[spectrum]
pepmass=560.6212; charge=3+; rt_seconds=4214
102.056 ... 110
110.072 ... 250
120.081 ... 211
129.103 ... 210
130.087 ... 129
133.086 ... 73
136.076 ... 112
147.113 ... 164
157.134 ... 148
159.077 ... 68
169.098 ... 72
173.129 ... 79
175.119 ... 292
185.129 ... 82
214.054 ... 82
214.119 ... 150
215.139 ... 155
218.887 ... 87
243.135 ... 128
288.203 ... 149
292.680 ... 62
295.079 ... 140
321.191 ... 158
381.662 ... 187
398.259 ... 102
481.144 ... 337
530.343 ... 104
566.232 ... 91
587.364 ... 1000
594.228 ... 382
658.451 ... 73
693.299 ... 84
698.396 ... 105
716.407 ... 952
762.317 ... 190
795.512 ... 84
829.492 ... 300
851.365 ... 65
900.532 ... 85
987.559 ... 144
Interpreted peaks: 175.12 [y1] | 288.20 [y2] | 530.34 [y3] | 587.36 [y4] | 716.41 [y5] | 829.49 [y6] | 900.53 [y7] | 987.56 [y8] | 295.08 [b2] | 481.14 [b4] | 594.23 [b5] | 693.30 [b6] | 851.37 [b8] | 698.40 [y5-H2O] | 762.32 [b7-H2O] | 566.23 [a5] | 157.13 [internal-AL-CO] | 159.08 [internal-SA] | 185.13 [internal-AL] | 215.14 [internal-EI-CO] | 243.14 [internal-EI] | 102.06 [immonium E]
Proposed peptides: {"M[Oxidation]M[Oxidation]GEIVSALEGK[GG]IR": "very strong, 99%"}
Modified residues: oxidation on M1, oxidation on M2 and a diglycine remnant of ubiquitin on K12
Chemical formula: C69H122N20O24S2
Monoisotopic mass: 1678.8382 Da
Matched intensity: 69%
Backbone bonds with an ion: 11 of 13
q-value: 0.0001
Protein: Cyclin-F (CCNF, P41002)
Stretches of unproven order: G3-E4

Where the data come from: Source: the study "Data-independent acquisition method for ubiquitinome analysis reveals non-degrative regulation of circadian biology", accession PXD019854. Species sampled: Homo sapiens. The peptides result from digestion with trypsin. Mass spectrometer: Q Exactive. Fragmentation method: HCD.